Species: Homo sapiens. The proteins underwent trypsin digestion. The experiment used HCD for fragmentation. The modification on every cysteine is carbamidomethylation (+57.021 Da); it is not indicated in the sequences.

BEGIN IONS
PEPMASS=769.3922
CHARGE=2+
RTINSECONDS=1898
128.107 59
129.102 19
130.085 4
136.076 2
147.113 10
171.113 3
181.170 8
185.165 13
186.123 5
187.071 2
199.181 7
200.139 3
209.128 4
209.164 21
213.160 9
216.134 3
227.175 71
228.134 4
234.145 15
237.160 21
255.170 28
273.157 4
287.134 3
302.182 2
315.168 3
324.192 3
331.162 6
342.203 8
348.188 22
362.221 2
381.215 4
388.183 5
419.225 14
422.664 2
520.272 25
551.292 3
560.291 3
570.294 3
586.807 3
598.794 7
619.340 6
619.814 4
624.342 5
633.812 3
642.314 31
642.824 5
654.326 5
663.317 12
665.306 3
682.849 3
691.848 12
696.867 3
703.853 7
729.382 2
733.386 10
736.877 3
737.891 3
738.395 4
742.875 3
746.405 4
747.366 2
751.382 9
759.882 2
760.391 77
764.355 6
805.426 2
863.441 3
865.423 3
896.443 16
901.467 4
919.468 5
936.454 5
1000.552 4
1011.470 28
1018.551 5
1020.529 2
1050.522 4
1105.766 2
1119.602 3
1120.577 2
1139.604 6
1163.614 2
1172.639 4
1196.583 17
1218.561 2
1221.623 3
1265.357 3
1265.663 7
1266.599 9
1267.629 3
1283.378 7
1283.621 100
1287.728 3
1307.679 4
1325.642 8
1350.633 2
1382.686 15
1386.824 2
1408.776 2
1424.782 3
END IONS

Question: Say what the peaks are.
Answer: 128.107 is a1, 129.102 is y1-H2O, 130.085 is y1-NH3, 136.076 is imm Y, 147.113 is y1, 186.123 is internal GK, 216.134 is y2-H2O, 227.175 is a2, 234.145 is y2, 237.160 is b2-H2O, 255.170 is b2, 273.157 is internal SGK, 287.134 is internal TAN, 315.168 is internal NVT, 324.192 is b3-H2O, 331.162 is y3-NH3, 342.203 is b3, 348.188 is y3, 381.215 is b4-H2O, 388.183 is internal SGKD, 419.225 is y4, 520.272 is y5, 560.291 is b10^2+, 570.294 is y10^2+, 586.807 is b11-H2O^2+, 598.794 is y11^2+, 619.340 is y6, 624.342 is b6-H2O, 642.314 is y12^2+, 682.849 is y13-H2O^2+, 691.848 is y13^2+, 733.386 is y7, 760.391 is precursor-H2O^2+, 896.443 is y8, 1011.470 is y9, 1196.583 is y11, 1266.599 is y12-NH3, 1283.621 is y12, 1382.686 is y13

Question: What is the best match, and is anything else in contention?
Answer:
1. [+42.0106]-IVSGKDYNVTANSK (confidence 99%)

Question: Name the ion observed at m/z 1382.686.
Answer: m/z 1382.686, ion y13, the last 13 residues (VSGKDYNVTANSK), charge 1+.

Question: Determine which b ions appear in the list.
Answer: b2, b3 and b10.

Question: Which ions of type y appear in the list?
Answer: y1, y2, y3, y4, y5, y6, y7, y8, y9, y10, y11, y12 and y13.